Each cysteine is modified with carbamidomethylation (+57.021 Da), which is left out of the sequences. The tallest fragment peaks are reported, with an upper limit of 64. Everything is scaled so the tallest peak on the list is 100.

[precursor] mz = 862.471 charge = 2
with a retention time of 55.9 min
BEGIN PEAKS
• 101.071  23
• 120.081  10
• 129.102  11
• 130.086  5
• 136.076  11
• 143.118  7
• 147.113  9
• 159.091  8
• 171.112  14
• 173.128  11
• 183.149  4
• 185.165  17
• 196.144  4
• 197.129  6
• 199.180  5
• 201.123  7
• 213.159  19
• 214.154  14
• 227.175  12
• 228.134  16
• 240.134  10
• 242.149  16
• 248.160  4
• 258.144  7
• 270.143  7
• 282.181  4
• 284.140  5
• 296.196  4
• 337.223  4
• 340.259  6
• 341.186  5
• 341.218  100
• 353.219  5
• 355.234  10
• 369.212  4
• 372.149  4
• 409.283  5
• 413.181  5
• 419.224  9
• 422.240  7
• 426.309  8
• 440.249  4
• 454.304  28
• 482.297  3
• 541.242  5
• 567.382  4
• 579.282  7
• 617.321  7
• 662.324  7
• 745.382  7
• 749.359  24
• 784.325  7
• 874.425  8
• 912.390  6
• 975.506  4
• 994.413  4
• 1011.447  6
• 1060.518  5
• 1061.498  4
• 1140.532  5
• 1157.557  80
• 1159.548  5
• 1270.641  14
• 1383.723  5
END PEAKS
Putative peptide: IVQILPWEQNEQVK (near certain)
PTMs: none; Molecular formula: C79H126N20O23; Calculated mass: 1722.9305 Da; Bonds covered: 8 of 13; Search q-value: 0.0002; Species: Homo sapiens; Measured neutral mass: 1722.927 Da; Residues whose order the peaks leave open: I1-V2, P6-W7, N10-V13
Identified fragments: {"b3": 341.218, "y9": 1157.557, "b4": 454.304, "Q immonium": 101.071, "b2": 213.159, "a2": 185.165, "int. QI": 242.149, "int. VQ": 228.134, "y10": 1270.641, "int. QI-CO": 214.154, "int. IL": 227.175, "y1-H2O": 129.102, "int. QIL": 355.234, "y1": 147.113, "y7": 874.425, "W immonium": 159.091, "a4": 426.309, "y9^2": 579.282, "y5": 617.321, "y6": 745.382, "int. PWEQNE": 784.325, "y11": 1383.723, "int. IL-CO": 199.180, "int. PW": 284.140, "y9-NH3": 1140.532, "int. PWE": 413.181, "int. PWEQ": 541.242, "y1-NH3": 130.086, "int. EQN": 372.149, "b5": 567.382}

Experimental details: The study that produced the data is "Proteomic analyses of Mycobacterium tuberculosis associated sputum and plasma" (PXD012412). Species in the dataset: Mycobacterium tuberculosis and Homo sapiens. Recorded for this sample: material: blood plasma; extract: FASP tryptic digest. Peptides were produced with trypsin as the protease. Instrument: Q Exactive (fragmentation by HCD).